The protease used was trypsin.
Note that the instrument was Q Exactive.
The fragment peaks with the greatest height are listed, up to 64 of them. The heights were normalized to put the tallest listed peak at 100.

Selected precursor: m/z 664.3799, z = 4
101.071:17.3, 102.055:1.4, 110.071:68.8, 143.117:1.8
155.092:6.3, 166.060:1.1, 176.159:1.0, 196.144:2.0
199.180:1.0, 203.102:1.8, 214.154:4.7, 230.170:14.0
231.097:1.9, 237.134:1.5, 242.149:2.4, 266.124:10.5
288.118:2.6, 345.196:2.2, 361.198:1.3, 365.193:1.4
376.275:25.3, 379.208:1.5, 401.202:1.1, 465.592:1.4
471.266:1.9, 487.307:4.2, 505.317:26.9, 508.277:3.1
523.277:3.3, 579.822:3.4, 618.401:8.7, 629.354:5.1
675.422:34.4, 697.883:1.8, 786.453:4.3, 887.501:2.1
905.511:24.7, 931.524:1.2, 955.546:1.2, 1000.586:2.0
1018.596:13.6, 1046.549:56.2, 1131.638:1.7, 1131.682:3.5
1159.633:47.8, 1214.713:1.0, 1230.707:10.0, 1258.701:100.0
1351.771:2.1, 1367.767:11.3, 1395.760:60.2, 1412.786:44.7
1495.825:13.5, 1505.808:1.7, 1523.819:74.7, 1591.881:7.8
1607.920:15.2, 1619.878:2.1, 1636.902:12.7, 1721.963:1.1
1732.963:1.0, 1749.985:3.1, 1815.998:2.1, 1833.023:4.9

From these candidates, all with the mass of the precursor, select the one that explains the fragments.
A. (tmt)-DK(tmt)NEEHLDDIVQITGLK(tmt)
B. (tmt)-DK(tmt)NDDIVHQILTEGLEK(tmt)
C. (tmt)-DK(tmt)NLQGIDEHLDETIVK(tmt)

B = (tmt)-DK(tmt)NDDIVHQILTEGLEK(tmt).

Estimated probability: 0.99
Fragment assignments: 101.07 = immonium Q; 102.06 = immonium E; 110.07 = immonium H; 203.10 = int(TE-CO); 214.15 = int(QI-CO); 230.17 = intact tag; 231.10 = int(TE); 237.13 = int(VH); 242.15 = int(QI); 266.12 = int(HQ); 288.12 = int(TEG); 345.20 = b1; 365.19 = int(VHQ); 376.28 = y1; 379.21 = int(HQI); 401.20 = int(LTEG); 487.31 = y2-H2O; 505.32 = y2; 618.40 = y3; 675.42 = y4; 786.45 = y5-H2O; 887.50 = y6-H2O; 905.51 = y6; 931.52 = b4; 1000.59 = y7-H2O; 1018.60 = y7; 1046.55 = b5; 1131.64 = a6; 1131.68 = y8; 1159.63 = b6; 1230.71 = a7; 1258.70 = b7; 1367.77 = a8; 1395.76 = b8; 1495.83 = a9; 1505.81 = b9-H2O; 1523.82 = b9; 1619.88 = b10-NH3; 1636.90 = b10; 1732.96 = b11-NH3; 1749.99 = b11; 1833.02 = b12-H2O